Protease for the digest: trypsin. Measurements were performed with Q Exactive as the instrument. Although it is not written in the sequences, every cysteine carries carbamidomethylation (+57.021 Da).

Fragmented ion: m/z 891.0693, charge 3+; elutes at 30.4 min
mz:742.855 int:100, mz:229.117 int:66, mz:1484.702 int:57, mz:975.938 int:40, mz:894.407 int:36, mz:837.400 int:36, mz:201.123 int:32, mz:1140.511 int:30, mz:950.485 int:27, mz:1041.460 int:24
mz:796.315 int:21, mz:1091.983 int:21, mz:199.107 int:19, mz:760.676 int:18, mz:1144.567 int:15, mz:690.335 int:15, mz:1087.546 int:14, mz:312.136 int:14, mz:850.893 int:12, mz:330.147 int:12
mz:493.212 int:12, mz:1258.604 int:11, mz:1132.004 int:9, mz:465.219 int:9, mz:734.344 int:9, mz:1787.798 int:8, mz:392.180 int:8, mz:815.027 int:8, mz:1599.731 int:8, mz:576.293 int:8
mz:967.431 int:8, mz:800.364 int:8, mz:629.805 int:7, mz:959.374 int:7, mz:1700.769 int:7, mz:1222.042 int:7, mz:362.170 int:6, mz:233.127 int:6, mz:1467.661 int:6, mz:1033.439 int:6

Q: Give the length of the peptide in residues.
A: Residue count: 22.

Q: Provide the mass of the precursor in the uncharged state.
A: 2670.186 Da, from (m/z − 1.00728) × 3.

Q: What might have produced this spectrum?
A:
#1 VEYPTMYSTDPENGHLFNCIQR (confidence 99%)

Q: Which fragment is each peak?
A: y12^2 at 742.855; b2 at 229.117; y12 at 1484.702; y16^2 at 975.938; y15^2 at 894.407; y6 at 837.400; a2 at 201.123; y19^2 at 1140.511; y7 at 950.485; y17^2 at 1041.460; y18^2 at 1091.983; int PT at 199.107; y19^3 at 760.676; y9 at 1144.567; y5 at 690.335; y8 at 1087.546; int PTM-H2O at 312.136; y14^2 at 850.893; int PTM at 330.147; int YPTM at 493.212; y10 at 1258.604; y19-NH3^2 at 1132.004; y12-NH3^2 at 734.344; y15 at 1787.798; b3 at 392.180; y20^3 at 815.027; y13 at 1599.731; y4 at 576.293; y16-NH3^2 at 967.431; y13^2 at 800.364; y10^2 at 629.805; y14 at 1700.769; y20^2 at 1222.042; int YPT at 362.170